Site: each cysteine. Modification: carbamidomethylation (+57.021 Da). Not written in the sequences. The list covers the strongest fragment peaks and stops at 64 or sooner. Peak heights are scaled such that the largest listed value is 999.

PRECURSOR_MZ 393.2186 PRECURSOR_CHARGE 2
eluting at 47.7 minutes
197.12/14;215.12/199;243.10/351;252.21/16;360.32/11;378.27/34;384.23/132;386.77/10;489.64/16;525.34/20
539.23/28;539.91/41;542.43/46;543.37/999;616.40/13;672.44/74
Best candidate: LEFGSPK[Label:13C(6)15N(2)] 98%
Calculated mass: 784.4211 Da; Share of listed intensity explained: 90%; Cleavages seen: 3 of 6; Species: Staphylococcus aureus; Neutral mass: 784.423 Da; Residues the ladder does not order: F3-S5, P6-K7
Annotation: 543.37 = y5, 243.10 = b2, 215.12 = a2, 384.23 = p-H2O++, 672.44 = y6, 378.27 = y4-H2O, 252.21 = y2

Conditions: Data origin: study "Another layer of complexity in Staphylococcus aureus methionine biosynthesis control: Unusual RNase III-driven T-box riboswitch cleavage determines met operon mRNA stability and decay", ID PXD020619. Origin (species): Staphylococcus aureus subsp. aureus str. Newman. Protease: trypsin. Fragmentation technique: CID. Fragment tolerance: 0.5 m/z.